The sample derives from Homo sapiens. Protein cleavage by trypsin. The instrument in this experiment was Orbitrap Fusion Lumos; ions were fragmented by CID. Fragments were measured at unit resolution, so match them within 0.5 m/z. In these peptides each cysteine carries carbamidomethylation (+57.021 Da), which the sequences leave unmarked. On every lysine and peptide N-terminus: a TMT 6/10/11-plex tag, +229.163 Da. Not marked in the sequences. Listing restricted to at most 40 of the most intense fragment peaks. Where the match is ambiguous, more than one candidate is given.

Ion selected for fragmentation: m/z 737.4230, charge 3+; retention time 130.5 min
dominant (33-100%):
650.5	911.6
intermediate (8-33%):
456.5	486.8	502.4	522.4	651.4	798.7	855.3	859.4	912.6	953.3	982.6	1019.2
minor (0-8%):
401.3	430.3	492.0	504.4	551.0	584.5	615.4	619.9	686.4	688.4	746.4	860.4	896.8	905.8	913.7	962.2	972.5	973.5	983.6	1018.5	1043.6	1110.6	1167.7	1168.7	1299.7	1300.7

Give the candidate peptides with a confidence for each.
IQDCLLAGQAPQALTLLR
Chance of being right: 99%

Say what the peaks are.
650.5 -> b(10)^2+ | 911.6 -> y(8) | 912.6 -> y(8) 13C | 522.4 -> b(7)^2+ | 456.5 -> y(8)^2+ | 798.7 -> b(13)^2+ | 953.3 -> b(16)-H2O^2+ | 855.3 -> b(14)^2+ | 486.8 -> b(6)^2+ | 502.4 -> y(4) | 982.6 -> y(9) | 859.4 -> b(5) | 1299.7 -> b(10) | 972.5 -> b(6) | 1043.6 -> b(7) | 1018.5 -> b(17)^2+ | 983.6 -> y(9) 13C | 973.5 -> b(6) 13C | 1167.7 -> y(11) | 584.5 -> y(11)^2+ | 860.4 -> b(5) 13C | 1300.7 -> b(10) 13C | 619.9 -> y(12)^2+ | 492.0 -> y(9)^2+ | 962.2 -> b(16)^2+ | 746.4 -> b(4) | 686.4 -> y(6) | 401.3 -> y(3) | 1110.6 -> y(10)

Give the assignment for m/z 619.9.
It is y(12)^2+ at m/z 619.9: the last 12 residues (AGQAPQALTLLR), charge 2+.

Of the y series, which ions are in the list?
y3, y4, y6, y8, y9, y10, y11 and y12.

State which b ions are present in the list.
b4, b5, b6, b7, b10, b13, b14, b16 and b17.

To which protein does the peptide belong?
Protein timeless homolog (TIMELESS, Q9UNS1), residues 603 to 620.